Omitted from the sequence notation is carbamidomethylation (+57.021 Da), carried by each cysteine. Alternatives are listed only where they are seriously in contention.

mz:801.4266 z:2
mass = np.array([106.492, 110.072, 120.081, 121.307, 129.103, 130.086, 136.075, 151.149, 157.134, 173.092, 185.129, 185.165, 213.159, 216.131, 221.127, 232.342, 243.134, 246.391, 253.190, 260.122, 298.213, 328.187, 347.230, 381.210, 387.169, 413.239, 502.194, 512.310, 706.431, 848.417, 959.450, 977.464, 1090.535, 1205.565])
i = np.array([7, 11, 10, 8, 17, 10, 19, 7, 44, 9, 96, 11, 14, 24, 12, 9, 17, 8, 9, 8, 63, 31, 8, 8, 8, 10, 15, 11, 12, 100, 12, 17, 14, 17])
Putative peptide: AILVDLEPGTMDTVK - 99%
Modified residues: none | Theoretical neutral mass: 1600.8382 Da | Cleavages seen: 7 of 14 | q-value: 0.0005 | Protein match: Tubulin beta chain (H312_01776, A0A059F0J8) | Residues: 63-77 | Species: Anncaliia algerae | Neutral mass: 1600.839 Da
Peak assignments:
129.103  y1-H2O+
130.086  y1-NH3+
157.134  a2+
185.129  b2+
185.165  internal LV-CO
213.159  internal LV
243.134  internal LE
298.213  b3+
328.187  internal LVD
347.230  y3+
387.169  internal PGTM
502.194  internal PGTMD
512.310  b5+
848.417  y8+
959.450  y9-H2O+
977.464  y9+
1090.535  y10+
1205.565  y11+

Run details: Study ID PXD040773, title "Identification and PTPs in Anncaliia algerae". The sample was taken from Anncaliia algerae. The study sought new polar tube proteins of the microsporidian Anncaliia algerae. Polar tubes were purified from germinated spores, and their proteins were extracted in three ways (total extract, SDS extract, and sequential SDS then DTT extract) and identified by LC-MS/MS. Proteolytic enzyme: trypsin. Acquisition details: instrument Q Exactive HF, fragmentation HCD.